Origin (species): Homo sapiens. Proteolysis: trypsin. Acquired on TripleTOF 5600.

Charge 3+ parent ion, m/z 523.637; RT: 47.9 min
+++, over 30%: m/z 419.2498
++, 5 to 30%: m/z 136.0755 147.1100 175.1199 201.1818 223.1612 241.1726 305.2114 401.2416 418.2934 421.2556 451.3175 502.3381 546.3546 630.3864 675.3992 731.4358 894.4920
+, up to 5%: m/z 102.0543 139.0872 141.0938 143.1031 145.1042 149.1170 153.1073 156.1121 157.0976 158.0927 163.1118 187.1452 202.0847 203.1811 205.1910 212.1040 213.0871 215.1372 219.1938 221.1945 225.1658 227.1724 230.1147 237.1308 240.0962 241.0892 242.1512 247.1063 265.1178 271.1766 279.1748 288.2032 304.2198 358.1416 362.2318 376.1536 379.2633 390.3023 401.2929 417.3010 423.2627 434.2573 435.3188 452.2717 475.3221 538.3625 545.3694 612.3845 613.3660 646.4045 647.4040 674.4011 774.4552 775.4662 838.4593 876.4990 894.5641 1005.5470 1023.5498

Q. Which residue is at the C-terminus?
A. Arginine (R)

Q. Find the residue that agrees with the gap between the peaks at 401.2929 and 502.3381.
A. The peaks are 101.0452 apart, matching threonine (T) with residue mass 101.0477.

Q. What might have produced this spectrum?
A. (+304.21)-LQEYTQTILR (99%)

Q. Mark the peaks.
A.
102.0543: imm E
136.0755: imm Y
158.0927: y1-NH3
175.1199: y1
271.1766: y2-NH3
288.2032: y2
305.2114: whole tag
390.3023: a1
401.2929: y3
418.2934: b1
502.3381: y4
546.3546: b2
612.3845: y5-H2O
613.3660: y5-NH3
630.3864: y5
647.4040: a3
675.3992: b3
731.4358: y6
838.4593: b4
876.4990: y7-H2O
894.4920: y7
1005.5470: y8-H2O
1023.5498: y8

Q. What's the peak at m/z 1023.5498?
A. The peak at m/z 1023.5498 is y8: the last 8 residues (EYTQTILR), charge 1+.

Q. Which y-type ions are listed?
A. y1, y2, y3, y4, y5, y6, y7 and y8.

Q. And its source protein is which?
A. Calretinin (CALB2, P22676), residues 152 to 161.

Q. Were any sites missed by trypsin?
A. No.